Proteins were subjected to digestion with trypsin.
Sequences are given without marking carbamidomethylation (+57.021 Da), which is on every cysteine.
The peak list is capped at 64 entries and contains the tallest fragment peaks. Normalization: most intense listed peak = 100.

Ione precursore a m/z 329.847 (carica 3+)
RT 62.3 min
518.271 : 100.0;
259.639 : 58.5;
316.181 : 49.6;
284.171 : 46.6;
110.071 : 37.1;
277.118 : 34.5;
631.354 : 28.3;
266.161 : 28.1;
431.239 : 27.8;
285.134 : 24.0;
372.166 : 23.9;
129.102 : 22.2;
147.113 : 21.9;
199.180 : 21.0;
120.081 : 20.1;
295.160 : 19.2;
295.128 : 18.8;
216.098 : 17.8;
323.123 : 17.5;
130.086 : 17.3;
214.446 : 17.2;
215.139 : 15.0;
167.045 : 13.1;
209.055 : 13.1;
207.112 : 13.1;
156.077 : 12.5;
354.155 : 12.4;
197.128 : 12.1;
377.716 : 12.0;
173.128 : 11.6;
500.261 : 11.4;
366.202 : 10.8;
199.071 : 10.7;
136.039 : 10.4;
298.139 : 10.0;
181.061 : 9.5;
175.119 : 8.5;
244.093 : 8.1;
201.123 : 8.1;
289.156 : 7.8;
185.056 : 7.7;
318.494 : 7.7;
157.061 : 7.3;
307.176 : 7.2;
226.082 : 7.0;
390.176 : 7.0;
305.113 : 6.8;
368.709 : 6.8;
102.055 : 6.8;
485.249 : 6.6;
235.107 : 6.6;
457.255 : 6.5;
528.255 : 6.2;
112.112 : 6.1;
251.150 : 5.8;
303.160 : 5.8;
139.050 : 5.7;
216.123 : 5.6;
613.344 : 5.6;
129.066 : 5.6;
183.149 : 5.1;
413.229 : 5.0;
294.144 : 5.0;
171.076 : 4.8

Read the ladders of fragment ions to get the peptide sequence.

The neutral mass of the precursor (m/z 329.847, 3+) is 986.519 Da.

From a start of water plus a proton (19.018), the y ions read from the C-terminal end:
y1 147.113: +128.095 = K
y2 284.171: +137.058 = H
y3 431.239: +147.068 = F
y4 518.271: +87.032 = S
y5 631.354: +113.083 = L/I
Step from the last y ion to MH+: 356.17 = a stretch of undetermined residues

Together the steps give <356.17>LSFHK, with each open stretch written as its mass. Each L may be isoleucine.

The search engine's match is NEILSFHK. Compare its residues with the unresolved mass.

The gap of 356.17 is NEI, calculated 356.170.
Peptide mass: 986.519 Da (calculated).

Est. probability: 0.99
Assignments: 147.113 y1 | 284.171 y2 | 431.239 y3 | 216.123 y3++ | 518.271 y4 | 259.639 y4++ | 631.354 y5 | 316.181 y5++ | 244.093 b2 | 129.102 y1-H2O | 130.086 y1-NH3 | 266.161 y2-H2O | 413.229 y3-H2O | 500.261 y4-H2O | 613.344 y5-H2O | 307.176 y5-H2O++ | 226.082 b2-H2O | 216.098 a2 | 173.128 LS-CO internal | 201.123 LS internal | 207.112 SF-CO internal | 235.107 SF internal | 285.134 FH internal | 354.155 SFH-H2O internal | 372.166 SFH internal | 485.249 LSFH internal | 102.055 imm. E | 110.071 imm. H | 120.081 imm. F